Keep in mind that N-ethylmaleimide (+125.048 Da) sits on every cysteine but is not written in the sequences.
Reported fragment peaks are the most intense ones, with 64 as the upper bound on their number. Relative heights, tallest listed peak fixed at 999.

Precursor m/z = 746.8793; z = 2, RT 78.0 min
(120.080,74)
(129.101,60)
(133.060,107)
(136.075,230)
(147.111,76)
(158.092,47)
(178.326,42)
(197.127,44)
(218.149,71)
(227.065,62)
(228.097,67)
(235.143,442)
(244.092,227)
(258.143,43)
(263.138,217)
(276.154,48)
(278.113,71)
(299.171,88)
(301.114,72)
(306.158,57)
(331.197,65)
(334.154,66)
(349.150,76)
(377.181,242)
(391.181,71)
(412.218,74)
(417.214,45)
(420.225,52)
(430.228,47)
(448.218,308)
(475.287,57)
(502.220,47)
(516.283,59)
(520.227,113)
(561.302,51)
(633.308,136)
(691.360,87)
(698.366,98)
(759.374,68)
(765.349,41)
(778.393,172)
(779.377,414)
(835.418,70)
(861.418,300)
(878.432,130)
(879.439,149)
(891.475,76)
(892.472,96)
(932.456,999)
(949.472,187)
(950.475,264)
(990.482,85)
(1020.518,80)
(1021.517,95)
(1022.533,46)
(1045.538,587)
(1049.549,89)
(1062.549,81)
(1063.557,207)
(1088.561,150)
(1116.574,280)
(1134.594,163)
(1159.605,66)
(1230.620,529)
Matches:
- VYNAIADILEDEK	0.99
Elemental formula: C66H105N15O24 | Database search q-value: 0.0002 | From protein: Peroxidase (FGENESH: predicted gene_3.362, A0A0K3CBX9) | Organism: Rhodotorula toruloides | Neutral mass: 1491.744 Da | Residues the ladder does not order: V1-Y2, D7-I8
Ions assigned: 129.101: y1-H2O, 136.075: imm(Y), 147.111: y1, 235.143: a2, 258.143: y2-H2O, 263.138: b2, 276.154: y2, 278.113: YN internal, 299.171: NAI internal, 349.150: YNA internal, 377.181: b3, 391.181: y3, 420.225: a4, 448.218: b4, 520.227: y4, 561.302: b5, 633.308: y5, 861.418: y7, 932.456: y8, 1045.538: y9, 1116.574: y10, 1230.620: y11

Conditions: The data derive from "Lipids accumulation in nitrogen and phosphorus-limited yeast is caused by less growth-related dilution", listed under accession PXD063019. Organisms in this study: Yarrowia lipolytica and Rhodotorula toruloides. Sample conditions: strain: IFO0880; material: cells; method: label-free data-dependent acquisition, Orbitrap Fusion Lumos. The proteins underwent trypsin digestion. Ion dissociation was performed by HCD.